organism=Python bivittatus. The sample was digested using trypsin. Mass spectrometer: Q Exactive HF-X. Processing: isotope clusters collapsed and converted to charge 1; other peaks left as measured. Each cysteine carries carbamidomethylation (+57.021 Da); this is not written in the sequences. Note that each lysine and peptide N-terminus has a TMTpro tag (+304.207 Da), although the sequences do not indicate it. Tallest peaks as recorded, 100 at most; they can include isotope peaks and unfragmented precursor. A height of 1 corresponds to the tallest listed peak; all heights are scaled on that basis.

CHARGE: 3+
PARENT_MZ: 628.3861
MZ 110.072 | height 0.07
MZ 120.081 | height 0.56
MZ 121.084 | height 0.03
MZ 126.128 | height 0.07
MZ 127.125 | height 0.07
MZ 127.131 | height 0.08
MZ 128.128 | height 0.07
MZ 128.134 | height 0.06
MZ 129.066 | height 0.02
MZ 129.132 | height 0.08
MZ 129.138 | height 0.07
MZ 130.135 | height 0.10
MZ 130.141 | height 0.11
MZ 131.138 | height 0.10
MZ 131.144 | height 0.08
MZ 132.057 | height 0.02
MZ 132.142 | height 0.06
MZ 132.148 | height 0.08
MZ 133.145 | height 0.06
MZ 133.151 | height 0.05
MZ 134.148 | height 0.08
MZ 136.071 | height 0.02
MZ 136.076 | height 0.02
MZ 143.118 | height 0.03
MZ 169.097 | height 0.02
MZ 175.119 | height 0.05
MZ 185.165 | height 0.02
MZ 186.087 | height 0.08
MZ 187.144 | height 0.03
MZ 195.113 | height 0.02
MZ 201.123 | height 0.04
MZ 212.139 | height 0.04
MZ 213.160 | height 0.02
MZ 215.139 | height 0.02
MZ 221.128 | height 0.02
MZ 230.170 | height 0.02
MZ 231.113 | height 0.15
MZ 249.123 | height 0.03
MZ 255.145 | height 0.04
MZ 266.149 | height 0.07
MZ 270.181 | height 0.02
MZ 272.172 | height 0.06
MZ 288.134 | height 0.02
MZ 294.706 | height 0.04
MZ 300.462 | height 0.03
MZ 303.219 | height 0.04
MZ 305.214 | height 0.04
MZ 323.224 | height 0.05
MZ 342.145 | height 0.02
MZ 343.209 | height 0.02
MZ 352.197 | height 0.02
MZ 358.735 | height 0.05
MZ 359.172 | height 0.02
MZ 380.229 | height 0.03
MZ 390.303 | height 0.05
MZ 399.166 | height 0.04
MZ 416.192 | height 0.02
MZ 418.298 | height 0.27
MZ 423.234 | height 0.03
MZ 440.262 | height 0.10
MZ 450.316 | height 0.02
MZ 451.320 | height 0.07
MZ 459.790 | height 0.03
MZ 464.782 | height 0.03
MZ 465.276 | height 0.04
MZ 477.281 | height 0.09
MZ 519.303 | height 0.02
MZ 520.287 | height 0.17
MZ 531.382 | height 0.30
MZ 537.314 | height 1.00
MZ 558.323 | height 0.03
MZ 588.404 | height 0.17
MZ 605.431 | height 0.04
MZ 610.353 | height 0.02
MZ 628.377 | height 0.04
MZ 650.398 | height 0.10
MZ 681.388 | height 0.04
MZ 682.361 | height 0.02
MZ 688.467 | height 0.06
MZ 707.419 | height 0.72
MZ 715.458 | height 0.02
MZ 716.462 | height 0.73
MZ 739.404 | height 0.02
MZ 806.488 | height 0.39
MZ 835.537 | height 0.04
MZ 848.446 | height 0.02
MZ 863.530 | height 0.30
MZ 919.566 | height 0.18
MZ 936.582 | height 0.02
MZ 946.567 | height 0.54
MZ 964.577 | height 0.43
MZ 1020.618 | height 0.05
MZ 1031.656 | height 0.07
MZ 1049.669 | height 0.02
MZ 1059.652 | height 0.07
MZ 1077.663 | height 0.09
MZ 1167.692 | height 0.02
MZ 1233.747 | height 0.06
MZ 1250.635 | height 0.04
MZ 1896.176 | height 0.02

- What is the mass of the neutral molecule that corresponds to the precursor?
  Evaluating 3 × (m/z − 1.00728) gives 1882.136 Da.

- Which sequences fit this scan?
  - LLGQFTLVGIPPAPR (confidence 0.99)

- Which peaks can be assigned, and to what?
  imm(F) 120.081, imm(F) 13C 121.084, reporter 126.128, reporter 127.125, reporter 127.131, reporter 128.128, reporter 128.134, reporter 129.132, reporter 129.138, reporter 130.135, reporter 130.141, reporter 131.138, reporter 131.144, reporter 132.142, reporter 132.148, reporter 133.145, reporter 133.151, reporter 134.148, int PA 169.097, y1 175.119, int LV-CO 185.165, int GQ 186.087, int TL-CO 187.144, int PP 195.113, int LV 213.160, int TL 215.139, int FT-CO 221.128, int FT-H2O 231.113, int FT 249.123, y2-NH3 255.145, int PPA 266.149, int LVG 270.181, y2 272.172, tag ion 305.214, y3 343.209, a1 390.303, b1 418.298, y4-NH3 423.234, y4 440.262, y5-NH3 520.287, b2 531.382, y5 537.314, b3 588.404, y6 650.398, a4 688.467, y7 707.419, b4 716.462, y8 806.488, a5 835.537, b5 863.530, y9 919.566, a6 936.582, b6-H2O 946.567, b6 964.577, y10 1020.618, a7 1049.669, b7-H2O 1059.652, b7 1077.663, y11 1167.692, b9 1233.747

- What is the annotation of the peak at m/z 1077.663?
  The ion at m/z 1077.663 is b7, corresponding to the first 7 residues (LLGQFTL), charge 1+.

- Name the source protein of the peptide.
  Stress-70 protein, mitochondrial (HSPA9, A0A9F2RE77), residues 268 to 282.

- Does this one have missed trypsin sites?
  No missed sites.

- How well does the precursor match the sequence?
  0.0 ppm, based on a calculated m/z of 628.3861.